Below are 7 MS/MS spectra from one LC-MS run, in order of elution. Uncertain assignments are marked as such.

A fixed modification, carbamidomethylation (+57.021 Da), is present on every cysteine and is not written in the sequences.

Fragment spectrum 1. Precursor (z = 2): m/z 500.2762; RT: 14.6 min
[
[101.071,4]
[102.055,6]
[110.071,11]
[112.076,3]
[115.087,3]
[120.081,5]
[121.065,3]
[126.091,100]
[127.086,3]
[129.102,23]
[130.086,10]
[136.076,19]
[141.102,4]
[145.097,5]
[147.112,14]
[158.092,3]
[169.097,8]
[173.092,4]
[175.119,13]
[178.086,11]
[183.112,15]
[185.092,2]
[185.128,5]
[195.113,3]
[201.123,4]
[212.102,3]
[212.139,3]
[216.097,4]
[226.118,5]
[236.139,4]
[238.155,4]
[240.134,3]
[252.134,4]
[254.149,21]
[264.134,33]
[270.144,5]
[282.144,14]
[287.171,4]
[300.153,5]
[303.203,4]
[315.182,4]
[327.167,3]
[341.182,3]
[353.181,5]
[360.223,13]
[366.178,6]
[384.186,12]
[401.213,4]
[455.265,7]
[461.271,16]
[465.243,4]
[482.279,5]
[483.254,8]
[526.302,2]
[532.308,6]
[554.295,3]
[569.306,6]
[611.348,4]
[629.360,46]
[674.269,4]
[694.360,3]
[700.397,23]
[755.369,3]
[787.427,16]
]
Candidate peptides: not identified

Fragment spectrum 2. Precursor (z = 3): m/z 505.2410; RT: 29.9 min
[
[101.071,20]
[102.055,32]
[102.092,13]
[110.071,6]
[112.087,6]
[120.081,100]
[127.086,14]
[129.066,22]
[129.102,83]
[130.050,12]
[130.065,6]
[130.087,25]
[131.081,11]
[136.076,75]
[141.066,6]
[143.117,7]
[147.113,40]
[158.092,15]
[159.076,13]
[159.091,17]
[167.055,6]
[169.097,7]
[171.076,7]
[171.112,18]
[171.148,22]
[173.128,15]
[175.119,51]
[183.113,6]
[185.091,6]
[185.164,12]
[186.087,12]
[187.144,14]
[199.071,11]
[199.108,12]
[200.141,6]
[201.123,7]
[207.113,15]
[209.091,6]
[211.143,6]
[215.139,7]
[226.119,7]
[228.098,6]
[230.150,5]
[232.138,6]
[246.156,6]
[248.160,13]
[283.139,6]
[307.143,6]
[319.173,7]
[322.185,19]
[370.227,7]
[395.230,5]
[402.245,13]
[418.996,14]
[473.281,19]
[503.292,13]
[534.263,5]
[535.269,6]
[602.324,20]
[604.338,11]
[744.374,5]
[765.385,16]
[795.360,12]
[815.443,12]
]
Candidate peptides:
- GAGASSASSAYENLAR with an M+2 precursor [90%]
Source protein: Secreted protein (PHATR_46711, B5Y3J5)
Assigned peaks:
- 101.071: a2
- 102.055: immonium E
- 112.087: immonium R-NH3
- 129.066: b2
- 136.076: immonium Y
- 158.092: a3
- 175.119: y1
- 186.087: b3
- 246.156: y2
- 473.281: y4
- 602.324: y5
- 765.385: y6

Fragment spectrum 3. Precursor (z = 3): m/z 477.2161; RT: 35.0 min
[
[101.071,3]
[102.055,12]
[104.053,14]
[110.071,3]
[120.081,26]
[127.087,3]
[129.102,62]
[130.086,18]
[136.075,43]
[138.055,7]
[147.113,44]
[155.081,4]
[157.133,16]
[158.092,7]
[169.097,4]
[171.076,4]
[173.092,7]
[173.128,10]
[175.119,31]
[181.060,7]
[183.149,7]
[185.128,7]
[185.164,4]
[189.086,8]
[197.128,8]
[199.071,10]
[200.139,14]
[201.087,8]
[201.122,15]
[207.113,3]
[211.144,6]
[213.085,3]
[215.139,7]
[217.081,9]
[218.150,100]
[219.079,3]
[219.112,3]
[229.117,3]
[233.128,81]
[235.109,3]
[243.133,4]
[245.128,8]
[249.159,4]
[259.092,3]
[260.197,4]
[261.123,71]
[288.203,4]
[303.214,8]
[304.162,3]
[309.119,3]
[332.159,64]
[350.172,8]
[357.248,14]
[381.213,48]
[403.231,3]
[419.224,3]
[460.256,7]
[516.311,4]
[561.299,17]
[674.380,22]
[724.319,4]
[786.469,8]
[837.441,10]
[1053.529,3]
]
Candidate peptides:
- EDMSEYLEEKR with an M+1 precursor [80%]
- other [20%]
Assigned peaks:
- 102.055: a1
- 104.053: immonium M
- 136.075: immonium Y
- 158.092: y1-NH3
- 175.119: y1
- 217.081: a2
- 303.214: y2
- 419.224: y6++
- 561.299: y4
- 674.380: y5
- 837.441: y6
- 1053.529: y8

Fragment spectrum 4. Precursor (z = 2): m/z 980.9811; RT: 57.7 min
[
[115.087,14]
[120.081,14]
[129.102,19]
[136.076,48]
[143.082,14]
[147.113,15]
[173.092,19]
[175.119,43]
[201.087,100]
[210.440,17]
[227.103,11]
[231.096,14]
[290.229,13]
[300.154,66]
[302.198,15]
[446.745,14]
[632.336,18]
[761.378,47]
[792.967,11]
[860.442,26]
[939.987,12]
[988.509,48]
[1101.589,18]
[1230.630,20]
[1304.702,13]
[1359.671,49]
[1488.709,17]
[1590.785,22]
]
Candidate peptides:
- AEVATEEEIQVETLENR with an M+1 precursor [99%]
Source protein: Methyltransferase domain-containing protein (PTTT1_LOCUS52048, A0A8J9TZB9)
Assigned peaks:
- 173.092: a2
- 175.119: y1
- 201.087: b2
- 231.096: int(TE)
- 300.154: b3
- 632.336: y5
- 761.378: y6
- 860.442: y7
- 988.509: y8
- 1101.589: y9
- 1230.630: y10
- 1359.671: y11
- 1488.709: y12

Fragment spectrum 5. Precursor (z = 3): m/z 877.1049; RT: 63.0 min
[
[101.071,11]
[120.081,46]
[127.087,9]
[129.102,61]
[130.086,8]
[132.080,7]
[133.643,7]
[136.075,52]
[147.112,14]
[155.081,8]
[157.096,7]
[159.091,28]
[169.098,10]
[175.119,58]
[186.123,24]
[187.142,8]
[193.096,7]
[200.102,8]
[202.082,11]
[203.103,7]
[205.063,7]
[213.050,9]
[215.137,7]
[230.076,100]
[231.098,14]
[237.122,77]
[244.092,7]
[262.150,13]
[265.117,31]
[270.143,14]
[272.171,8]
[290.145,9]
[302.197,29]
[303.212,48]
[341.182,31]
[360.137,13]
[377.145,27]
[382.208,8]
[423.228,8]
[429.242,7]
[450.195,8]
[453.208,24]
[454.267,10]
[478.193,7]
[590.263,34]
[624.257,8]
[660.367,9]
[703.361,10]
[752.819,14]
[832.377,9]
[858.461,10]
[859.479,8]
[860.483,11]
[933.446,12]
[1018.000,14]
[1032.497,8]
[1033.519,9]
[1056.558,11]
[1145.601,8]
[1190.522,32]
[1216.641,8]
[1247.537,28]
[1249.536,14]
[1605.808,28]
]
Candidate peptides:
- TYTEELTGKPYEAGDLSIELDKR with an M+1 precursor [90%]
Source protein: Uncharacterized protein (PTTT1_LOCUS39755, A0A8J9X7Y4)
Assigned peaks:
- 136.075: immonium Y
- 175.119: y1
- 237.122: a2
- 244.092: int(AGD)
- 265.117: b2
- 303.212: y2
- 360.137: int(TEE)
- 624.257: b5
- 660.367: y5
- 858.461: y15-H2O++
- 860.483: y7
- 1145.601: y10
- 1216.641: y11
- 1605.808: y14

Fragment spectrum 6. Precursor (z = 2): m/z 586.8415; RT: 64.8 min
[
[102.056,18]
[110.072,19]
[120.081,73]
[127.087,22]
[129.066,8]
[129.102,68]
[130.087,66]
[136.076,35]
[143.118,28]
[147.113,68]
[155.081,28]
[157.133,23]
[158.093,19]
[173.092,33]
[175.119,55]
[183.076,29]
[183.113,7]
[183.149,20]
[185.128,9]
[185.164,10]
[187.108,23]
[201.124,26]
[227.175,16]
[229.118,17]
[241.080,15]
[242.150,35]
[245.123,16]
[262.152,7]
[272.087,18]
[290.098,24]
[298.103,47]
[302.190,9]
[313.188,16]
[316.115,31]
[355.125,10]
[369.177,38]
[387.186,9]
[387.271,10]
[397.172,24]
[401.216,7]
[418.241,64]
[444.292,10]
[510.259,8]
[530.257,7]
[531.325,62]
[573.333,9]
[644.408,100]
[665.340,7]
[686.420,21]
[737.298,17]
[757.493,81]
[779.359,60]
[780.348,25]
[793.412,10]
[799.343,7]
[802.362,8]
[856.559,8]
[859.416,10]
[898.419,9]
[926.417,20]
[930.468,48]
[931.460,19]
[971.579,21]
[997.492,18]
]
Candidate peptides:
- EADVILLGVSR with an M+1 precursor [99%]
Source protein: Uncharacterized protein (PHATRDRAFT_49027, B7G989)
Assigned peaks:
- 102.056: a1
- 158.093: y1-NH3
- 173.092: a2
- 175.119: y1
- 183.076: b2-H2O
- 245.123: y2-NH3
- 262.152: y2
- 298.103: b3-H2O
- 316.115: b3
- 397.172: b4-H2O
- 401.216: y4-NH3
- 418.241: y4
- 510.259: b5-H2O
- 531.325: y5
- 644.408: y6
- 757.493: y7
- 856.559: y8
- 971.579: y9

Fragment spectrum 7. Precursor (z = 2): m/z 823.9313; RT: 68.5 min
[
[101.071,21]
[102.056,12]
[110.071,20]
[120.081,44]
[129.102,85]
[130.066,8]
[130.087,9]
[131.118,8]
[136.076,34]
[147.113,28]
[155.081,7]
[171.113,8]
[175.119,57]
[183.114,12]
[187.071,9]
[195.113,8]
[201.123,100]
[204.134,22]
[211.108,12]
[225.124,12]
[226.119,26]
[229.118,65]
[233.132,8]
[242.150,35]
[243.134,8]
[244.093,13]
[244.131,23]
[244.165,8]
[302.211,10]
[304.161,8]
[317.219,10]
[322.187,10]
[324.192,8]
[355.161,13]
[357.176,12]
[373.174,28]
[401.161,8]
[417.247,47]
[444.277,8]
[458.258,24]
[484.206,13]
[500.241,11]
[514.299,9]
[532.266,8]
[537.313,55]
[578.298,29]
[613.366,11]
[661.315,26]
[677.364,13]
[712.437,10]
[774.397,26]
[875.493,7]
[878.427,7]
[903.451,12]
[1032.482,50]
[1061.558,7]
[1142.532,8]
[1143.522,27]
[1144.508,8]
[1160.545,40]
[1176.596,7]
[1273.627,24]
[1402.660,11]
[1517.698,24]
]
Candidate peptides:
- EVIQDADVVVNM(ox)IGK with an M+1 precursor [99%]
Source protein: NAD-dependent epimerase/dehydratase domain-containing protein (PHATRDRAFT_17671, B7FQ48)
Assigned peaks:
- 101.071: immonium Q
- 102.056: a1
- 129.102: y1-H2O
- 130.087: y1-NH3
- 147.113: y1
- 201.123: a2
- 204.134: y2
- 211.108: b2-H2O
- 229.118: b2
- 317.219: y3
- 324.192: b3-H2O
- 357.176: int(IQD)
- 514.299: y5-CH4SO
- 578.298: y5
- 613.366: y6-CH4SO
- 677.364: y6
- 712.437: y7-CH4SO
- 875.493: y8
- 1061.558: y10
- 1176.596: y11

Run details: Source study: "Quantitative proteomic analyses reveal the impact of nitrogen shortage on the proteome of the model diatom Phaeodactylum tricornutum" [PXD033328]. Origin (species): Phaeodactylum tricornutum. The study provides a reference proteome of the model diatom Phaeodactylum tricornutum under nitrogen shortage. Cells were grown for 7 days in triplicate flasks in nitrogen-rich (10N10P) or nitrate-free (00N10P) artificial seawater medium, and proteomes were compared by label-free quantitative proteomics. Conditions of this sample: strain: Pt1 CCMP2561; material: cells; time: 7 days. Protein cleavage by trypsin. Instrument and fragmentation method: Q Exactive HF, HCD.